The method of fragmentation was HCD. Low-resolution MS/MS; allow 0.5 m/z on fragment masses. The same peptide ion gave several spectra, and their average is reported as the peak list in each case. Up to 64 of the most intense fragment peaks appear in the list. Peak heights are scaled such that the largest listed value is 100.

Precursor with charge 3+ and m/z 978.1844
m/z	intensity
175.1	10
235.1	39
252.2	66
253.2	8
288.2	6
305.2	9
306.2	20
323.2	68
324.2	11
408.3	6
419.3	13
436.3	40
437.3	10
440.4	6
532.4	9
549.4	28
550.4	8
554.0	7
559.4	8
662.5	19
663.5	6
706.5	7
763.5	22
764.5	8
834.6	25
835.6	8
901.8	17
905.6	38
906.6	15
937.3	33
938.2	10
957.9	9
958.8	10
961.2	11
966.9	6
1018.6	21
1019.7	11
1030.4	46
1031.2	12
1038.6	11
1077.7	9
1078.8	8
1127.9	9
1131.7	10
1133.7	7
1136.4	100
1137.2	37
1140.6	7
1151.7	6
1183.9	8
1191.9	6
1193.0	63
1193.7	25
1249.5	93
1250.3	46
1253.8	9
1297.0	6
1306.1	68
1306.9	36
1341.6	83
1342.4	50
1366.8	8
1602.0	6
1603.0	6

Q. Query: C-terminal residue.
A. R, arginine.

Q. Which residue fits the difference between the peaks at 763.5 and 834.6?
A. Taking the difference yields 71.1, in agreement with alanine (A), residue mass 71.0.

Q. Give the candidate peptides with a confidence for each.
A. NHAIILPDADRDATLNALIAAGFGAAGQR, 99%

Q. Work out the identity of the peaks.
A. y1 175.1, y6 559.4, y7 706.5, y8 763.5, y9 834.6, y10 905.6, y11 1018.6, y12 1131.7, y17 1602.0, y19++ 937.3, y21++ 1030.4, y23++ 1136.4, y24++ 1193.0, y25++ 1249.5, y26++ 1306.1, y27++ 1341.6, b2 252.2, b3 323.2, b4 436.3, b5 549.4, b6 662.5, b17++ 901.8, b18++ 957.9, y24-H2O++ 1183.9, y26-H2O++ 1297.0, b3-H2O 305.2, b3-NH3 306.2, b4-NH3 419.3, b5-NH3 532.4, a4 408.3, b4 13C 437.3, b5 13C 550.4, b6 13C 663.5, y8 13C 764.5, y9 13C 835.6, y10 13C 906.6, y11 13C 1019.7, y17 13C 1603.0

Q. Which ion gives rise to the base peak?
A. The signal at m/z 1136.4 is annotated y23++: the last 23 residues (PDADRDATLNALIAAGFGAAGQR), charge 2+.

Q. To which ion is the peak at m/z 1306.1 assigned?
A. At m/z 1306.1 the ion is y26++, which denotes the last 26 residues (IILPDADRDATLNALIAAGFGAAGQR), charge 2+.

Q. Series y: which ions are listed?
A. y1, y6, y7, y8, y9, y10, y11, y12, y17, y19, y21, y23, y24, y25, y26 and y27.